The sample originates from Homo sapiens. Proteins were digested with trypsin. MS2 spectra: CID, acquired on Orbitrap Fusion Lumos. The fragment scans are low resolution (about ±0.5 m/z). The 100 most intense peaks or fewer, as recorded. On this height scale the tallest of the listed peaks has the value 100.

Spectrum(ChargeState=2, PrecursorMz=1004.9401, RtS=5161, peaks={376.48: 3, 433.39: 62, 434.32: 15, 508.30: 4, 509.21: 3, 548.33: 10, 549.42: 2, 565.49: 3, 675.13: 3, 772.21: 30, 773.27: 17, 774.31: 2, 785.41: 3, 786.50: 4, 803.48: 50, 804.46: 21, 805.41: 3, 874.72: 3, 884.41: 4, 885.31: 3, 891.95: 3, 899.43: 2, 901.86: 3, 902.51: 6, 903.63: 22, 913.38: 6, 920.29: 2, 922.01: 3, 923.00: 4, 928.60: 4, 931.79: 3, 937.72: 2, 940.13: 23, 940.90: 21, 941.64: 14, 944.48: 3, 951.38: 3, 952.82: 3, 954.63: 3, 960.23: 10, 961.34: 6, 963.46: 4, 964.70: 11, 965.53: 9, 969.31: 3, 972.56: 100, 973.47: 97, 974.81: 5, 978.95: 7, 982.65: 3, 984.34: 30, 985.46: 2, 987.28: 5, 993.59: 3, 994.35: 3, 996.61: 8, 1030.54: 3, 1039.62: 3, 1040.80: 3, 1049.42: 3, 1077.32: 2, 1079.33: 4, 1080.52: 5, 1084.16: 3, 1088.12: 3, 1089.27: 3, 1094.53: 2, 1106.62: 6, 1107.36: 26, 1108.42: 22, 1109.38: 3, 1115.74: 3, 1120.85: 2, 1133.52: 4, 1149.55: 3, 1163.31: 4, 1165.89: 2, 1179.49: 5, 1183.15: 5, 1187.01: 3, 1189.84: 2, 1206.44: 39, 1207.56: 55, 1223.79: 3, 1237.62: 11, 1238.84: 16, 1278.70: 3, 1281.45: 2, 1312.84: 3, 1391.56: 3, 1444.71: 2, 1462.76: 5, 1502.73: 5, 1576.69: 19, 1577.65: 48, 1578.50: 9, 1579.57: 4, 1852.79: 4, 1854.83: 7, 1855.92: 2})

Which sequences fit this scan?
[+229.1629]-C[+45.9877]EC[+45.9877]DMGFVPSADGK[+229.1629] [99%]

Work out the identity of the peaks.
y2 433.39, y3 548.33, y6 803.48, y7 902.51, y9 1106.62, y10 1237.62, b2 508.30, b4 772.21, b6 960.23, b7 1107.36, b8 1206.44, b12 1576.69, y6-18 785.41, y6-17 786.50, y7-18 884.41, a7 1079.33, y2 isotope 434.32, y3 isotope 549.42, b4 isotope 773.27, y6 isotope 804.46, b6 isotope 961.34, b7 isotope 1108.42

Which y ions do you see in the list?
y2, y3, y6, y7, y9 and y10.

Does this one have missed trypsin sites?
None present.

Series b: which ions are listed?
b2, b4, b6, b7, b8 and b12.